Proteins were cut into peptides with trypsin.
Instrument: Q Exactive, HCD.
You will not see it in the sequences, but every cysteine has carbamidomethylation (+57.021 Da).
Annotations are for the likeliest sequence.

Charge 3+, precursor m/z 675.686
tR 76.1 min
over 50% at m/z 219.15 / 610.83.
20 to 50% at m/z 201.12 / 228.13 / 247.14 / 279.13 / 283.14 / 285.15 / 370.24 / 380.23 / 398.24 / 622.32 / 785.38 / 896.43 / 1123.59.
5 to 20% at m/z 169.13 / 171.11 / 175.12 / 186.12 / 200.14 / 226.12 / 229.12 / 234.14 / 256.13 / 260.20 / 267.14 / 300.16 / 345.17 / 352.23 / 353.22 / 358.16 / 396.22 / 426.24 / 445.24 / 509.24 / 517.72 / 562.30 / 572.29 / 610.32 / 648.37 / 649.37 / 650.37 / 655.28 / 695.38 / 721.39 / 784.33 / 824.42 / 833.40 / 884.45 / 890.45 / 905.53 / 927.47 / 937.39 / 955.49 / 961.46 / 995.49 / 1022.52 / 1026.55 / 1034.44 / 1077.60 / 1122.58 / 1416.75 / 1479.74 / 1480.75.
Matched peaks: 219.15 is a2; 785.38 is y6; 283.14 is internal PQG; 247.14 is b2; 622.32 is y5; 509.24 is y4; 721.39 is y6-CH4SO; 1480.75 is y13 iso1; 300.16 is internal NGK; 396.22 is internal PQGI; 955.49 is y8; 1479.74 is y13; 445.24 is y4-CH4SO; 884.45 is y7; 345.17 is y3-NH3; 824.42 is y15-NH3++; 234.14 is y2
Peptide candidates:
1. FVNGKPQGIEAVYIM[Oxidation]QSK: fairly confident, 90%
Elemental formula: C91H145N23O27S | Matched intensity: 31% | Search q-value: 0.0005 | Order not fixed by the main ion series: F1-V2, N3-K5, P6-E10, M15-Q16, S17-K18